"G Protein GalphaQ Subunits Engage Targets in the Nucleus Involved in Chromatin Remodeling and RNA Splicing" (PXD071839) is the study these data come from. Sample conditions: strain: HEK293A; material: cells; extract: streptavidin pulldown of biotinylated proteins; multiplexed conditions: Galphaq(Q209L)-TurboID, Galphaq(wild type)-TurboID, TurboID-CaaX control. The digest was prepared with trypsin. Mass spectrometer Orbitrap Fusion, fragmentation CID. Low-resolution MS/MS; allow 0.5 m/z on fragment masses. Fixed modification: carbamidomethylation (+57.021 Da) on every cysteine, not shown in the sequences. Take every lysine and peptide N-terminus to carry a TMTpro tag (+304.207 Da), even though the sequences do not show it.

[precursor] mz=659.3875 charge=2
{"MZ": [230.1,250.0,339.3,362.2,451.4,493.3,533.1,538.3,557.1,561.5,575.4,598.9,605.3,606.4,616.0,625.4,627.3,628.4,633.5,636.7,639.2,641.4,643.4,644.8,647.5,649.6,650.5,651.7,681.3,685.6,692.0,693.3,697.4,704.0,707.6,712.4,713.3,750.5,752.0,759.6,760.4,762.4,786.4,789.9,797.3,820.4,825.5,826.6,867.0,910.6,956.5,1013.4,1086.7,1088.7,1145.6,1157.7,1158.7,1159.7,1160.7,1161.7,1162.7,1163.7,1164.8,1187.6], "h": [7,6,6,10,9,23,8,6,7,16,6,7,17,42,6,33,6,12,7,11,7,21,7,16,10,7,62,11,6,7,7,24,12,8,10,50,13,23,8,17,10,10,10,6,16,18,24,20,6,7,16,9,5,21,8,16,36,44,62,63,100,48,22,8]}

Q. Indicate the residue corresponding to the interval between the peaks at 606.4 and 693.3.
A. The match is serine (S): gap 86.9, residue mass 87.0.

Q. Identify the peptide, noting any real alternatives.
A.
1. GMISSSK	99%

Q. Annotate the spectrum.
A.
y(1)	451.4
y(2)	538.3
y(3)	625.4
y(4)	712.4
y(5)	825.5
y(6)	956.5
b(1)	362.2
b(2)	493.3
b(3)	606.4
b(4)	693.3
b(5)-H2O	762.4
prec-H2O 2+	650.5
y(4) isotope	713.3